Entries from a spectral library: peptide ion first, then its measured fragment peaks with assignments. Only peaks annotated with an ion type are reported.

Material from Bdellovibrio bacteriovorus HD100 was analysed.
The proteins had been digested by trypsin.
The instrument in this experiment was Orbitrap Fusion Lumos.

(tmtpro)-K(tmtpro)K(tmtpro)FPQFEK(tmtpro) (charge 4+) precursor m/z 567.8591
281.6794 4 y2-H2O^2
305.2133 27 whole tag
369.2616 16 b1^2
373.1859 4 internal FPQ
390.6102 19 b2^3
439.6328 43 b3^3
451.3197 56 y1
476.7742 15 y5^2
514.6696 33 b5^3
580.3590 44 y2
658.9464 27 b3^2
727.4291 64 y3
838.4676 8 y4-NH3
855.4911 11 y4
952.5404 100 y5
1099.6080 21 y6
1531.9053 4 y7
Conf.: 99%

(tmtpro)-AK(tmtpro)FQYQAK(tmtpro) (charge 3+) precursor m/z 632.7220
305.2146 30 whole tag
348.2563 8 a1
376.2507 28 b1
404.7807 10 b2^2
451.3196 100 y1
522.3573 48 y2
542.3422 31 b4^2
650.4171 28 y3
687.9041 24 b6^2
813.4777 29 y4
941.5355 16 y5
1088.6116 13 y6
1089.6162 17 y6 M+1
Conf.: 99%